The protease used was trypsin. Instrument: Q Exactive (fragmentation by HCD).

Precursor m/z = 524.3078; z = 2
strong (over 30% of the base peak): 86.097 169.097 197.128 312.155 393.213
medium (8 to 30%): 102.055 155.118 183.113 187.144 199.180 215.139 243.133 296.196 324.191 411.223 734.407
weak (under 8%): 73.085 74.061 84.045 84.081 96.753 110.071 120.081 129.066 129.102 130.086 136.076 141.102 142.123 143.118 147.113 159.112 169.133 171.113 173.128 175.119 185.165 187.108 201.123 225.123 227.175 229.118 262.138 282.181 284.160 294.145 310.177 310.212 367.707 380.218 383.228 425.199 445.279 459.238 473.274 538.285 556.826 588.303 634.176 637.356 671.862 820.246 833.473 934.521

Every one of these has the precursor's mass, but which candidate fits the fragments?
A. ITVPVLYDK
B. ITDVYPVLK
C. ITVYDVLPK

A, sequence ITVPVLYDK.

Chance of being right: 99%
Ions assigned:
imm. T	74.061
imm. K-NH3	84.081
imm. L/I	86.097
y1-H2O	129.102
y1-NH3	130.086
imm. Y	136.076
y1	147.113
internal TV-CO	173.128
internal TV-H2O	183.113
a2	187.144
b2-H2O	197.128
internal TV	201.123
b2	215.139
y2	262.138
b3-H2O	296.196
y5-H2O²⁺	310.177
internal PVL	310.212
y6²⁺	367.707
y3	425.199
internal PVLY	473.274
y4	538.285
internal PVLYD	588.303
y5	637.356
y6	734.407
y7	833.473
y8	934.521